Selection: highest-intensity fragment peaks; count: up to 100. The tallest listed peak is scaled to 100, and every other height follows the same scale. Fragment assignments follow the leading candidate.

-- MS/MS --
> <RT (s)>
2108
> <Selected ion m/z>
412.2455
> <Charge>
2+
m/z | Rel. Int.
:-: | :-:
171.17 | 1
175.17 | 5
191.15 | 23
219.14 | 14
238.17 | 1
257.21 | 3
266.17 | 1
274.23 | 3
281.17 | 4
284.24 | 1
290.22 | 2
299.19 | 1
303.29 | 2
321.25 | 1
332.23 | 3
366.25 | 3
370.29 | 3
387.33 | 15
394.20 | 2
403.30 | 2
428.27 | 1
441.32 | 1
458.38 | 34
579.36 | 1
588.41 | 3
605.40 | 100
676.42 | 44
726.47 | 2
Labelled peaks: 175.17 is y1+; 191.15 is a2+; 219.14 is b2+; 257.21 is y2-NH3+; 274.23 is y2+; 366.25 is b3+; 370.29 is y3-NH3+; 387.33 is y3+; 458.38 is y4+; 588.41 is y5-NH3+; 605.40 is y5+; 676.42 is y6+
Proposed peptides:
- FAFALVR: secure, 99%
Calculated mass: 822.4752 Da
Mass error: +1.5 ppm
Bonds covered: 6 of 6
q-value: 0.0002
Measured neutral mass: 822.476 Da

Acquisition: Sample details: run type: fraction series; organism: Candidatus Nanohaloarchaeum antarcticus with Halorubrum lacusprofundi (enrichment co-culture); material: cells (whole cell protein extract); extract: SDS-PAGE gel slice, in-gel trypsin digest; fraction: gel slice below 52 kDa. Peptides were produced with trypsin as the protease. Spectra from Orbitrap Fusion Lumos. Fragment m/z values are accurate only to about 0.5.